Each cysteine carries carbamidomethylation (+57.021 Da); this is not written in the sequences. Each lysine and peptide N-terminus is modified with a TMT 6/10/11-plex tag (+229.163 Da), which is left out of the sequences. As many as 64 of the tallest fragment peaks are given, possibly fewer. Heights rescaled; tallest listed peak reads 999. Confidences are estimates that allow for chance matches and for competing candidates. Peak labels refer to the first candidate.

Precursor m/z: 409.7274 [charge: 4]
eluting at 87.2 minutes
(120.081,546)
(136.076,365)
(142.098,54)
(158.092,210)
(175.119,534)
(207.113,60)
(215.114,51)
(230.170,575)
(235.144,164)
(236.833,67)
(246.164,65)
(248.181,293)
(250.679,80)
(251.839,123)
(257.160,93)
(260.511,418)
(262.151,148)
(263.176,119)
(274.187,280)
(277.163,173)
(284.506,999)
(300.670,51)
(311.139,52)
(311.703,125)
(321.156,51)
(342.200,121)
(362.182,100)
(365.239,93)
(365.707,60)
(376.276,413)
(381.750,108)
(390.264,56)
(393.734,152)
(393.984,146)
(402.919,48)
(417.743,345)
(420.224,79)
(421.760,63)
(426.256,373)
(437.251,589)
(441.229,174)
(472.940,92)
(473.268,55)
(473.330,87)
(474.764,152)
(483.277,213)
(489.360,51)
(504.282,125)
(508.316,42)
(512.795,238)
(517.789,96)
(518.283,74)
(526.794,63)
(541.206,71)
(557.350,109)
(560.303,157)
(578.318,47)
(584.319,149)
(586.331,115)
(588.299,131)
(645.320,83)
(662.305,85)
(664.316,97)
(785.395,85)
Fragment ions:
y1	175.119
y2	274.187
y3	437.251
y4	584.319
y6	785.395
b4+++	246.164
b5++	426.256
b5+++	284.506
b6++	483.277
b7++	526.794
y1-NH3	158.092
y2-NH3	257.160
y3-NH3	420.224
b2-NH3++	263.176
b3-NH3++	311.703
b5-NH3++	417.743
b6-NH3++	474.764
b7-H2O++	517.789
b7-NH3++	518.283
internal FY	311.139
imm(F)	120.081
imm(Y)	136.076
whole tag	230.170
Putative peptide: RRPPDNSFYVR
Confidence: 0.99
Could also be: none close
PTMs: only the fixed ones; Elemental formula: C70[13C]4H115N22[15N]O19; Calculated mass: 1634.8844 Da; Mass error: -2.4 ppm; Intensity explained: 56%; Bond coverage: 7 of 10; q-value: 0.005; Protein: Ubiquitin-conjugating enzyme E2 W (UBE2W, Q96B02); Residues: 123-133; Precursor neutral mass: 1634.880 Da; Residues whose order the peaks leave open: R1-P4

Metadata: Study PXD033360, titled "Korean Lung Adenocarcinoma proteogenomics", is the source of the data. Source species: Homo sapiens. Recorded for this sample: material: lung tissue; clinical group: never-smoker lung adenocarcinoma without EGFR or ALK alteration; extract: tryptic peptides, high-pH reversed-phase fraction, global proteome; fraction: 11. Proteolytic enzyme: trypsin. Fragment spectra were generated by HCD and measured on Q Exactive.